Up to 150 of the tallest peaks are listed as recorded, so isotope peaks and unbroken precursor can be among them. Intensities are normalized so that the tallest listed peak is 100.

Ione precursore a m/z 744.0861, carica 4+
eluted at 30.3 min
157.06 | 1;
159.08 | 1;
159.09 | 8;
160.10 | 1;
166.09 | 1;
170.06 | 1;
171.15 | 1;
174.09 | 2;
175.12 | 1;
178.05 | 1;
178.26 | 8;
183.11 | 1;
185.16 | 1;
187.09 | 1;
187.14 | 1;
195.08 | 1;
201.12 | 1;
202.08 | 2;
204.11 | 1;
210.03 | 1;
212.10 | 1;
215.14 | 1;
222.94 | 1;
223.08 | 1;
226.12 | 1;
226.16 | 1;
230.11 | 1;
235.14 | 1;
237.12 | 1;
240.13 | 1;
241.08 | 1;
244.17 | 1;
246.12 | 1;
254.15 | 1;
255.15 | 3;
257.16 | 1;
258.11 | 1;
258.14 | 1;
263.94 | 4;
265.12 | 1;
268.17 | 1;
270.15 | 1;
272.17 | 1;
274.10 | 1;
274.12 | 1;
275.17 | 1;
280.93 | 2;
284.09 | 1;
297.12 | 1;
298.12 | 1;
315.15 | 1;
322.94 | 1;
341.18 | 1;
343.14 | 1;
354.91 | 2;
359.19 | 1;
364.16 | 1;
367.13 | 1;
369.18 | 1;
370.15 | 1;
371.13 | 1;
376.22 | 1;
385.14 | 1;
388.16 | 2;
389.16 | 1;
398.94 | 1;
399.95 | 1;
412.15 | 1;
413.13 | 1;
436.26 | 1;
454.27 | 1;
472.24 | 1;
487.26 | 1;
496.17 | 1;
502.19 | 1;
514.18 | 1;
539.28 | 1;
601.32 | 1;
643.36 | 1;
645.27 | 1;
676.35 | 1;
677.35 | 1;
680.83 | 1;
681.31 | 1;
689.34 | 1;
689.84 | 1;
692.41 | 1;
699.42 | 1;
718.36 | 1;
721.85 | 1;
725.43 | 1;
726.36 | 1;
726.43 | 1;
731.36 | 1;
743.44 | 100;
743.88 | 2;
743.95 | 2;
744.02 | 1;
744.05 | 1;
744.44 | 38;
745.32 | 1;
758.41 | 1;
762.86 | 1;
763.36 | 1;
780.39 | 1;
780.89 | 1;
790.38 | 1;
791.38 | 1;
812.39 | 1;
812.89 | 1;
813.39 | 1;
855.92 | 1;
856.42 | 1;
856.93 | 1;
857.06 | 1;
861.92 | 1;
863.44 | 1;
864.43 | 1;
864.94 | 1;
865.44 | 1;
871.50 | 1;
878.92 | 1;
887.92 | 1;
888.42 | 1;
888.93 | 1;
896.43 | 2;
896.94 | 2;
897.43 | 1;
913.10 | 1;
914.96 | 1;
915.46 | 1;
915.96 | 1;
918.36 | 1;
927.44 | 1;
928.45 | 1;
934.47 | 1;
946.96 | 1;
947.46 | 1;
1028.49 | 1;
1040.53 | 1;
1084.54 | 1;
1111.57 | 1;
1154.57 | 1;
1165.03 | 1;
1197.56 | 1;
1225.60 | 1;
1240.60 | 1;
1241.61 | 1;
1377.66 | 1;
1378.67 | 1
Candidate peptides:
  EWQRGDVFTC[Carbamidomethyl]SVMHEALHNHYTQK - probable, 90%
Chemical formula: C129H189N39O39S2
Theoretical neutral mass: 2972.3446 Da
Precursor mass error: -9.9 ppm
Share of listed intensity explained: 9%
Bonds covered: 10 of 23
Precursor neutral mass: 2972.315 Da
Specificity: one end was not made by the enzyme
Ions assigned:
mz,ion
159.09,immonium W
376.22,y3
927.44,y7
539.28,y4
689.34,y11(2+)
1111.57,y9
790.38,y6
1040.53,y8
791.38,y6+i
359.19,y3-NH3
258.14,y2-NH3
257.16,y2-H2O
1240.60,y10
676.35,y5
298.12,b2-H2O
689.84,y11(2+)+i
270.15,y4(2+)
160.10,immonium W+i
928.45,y7+i
1378.67,y11+i
1377.66,y11
1241.61,y10+i
226.12,y5(3+)
275.17,y2
680.83,y11-NH3(2+)
389.16,int. HNH
677.35,y5+i

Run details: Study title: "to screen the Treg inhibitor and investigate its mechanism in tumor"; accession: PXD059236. Sample organism: Homo sapiens. Sample details: strain: HEK293T expressing RUNX1-Clu-Myc; genotype: overexpression of RUNX1-Clu-Myc; treatment: MG132 then Lanatoside C; dose: MG132 5 µM; time: MG132 1 h, then Lanatoside C 6 h. The enzyme used for digestion was trypsin. Data were collected with HCD fragmentation on Orbitrap Fusion Lumos.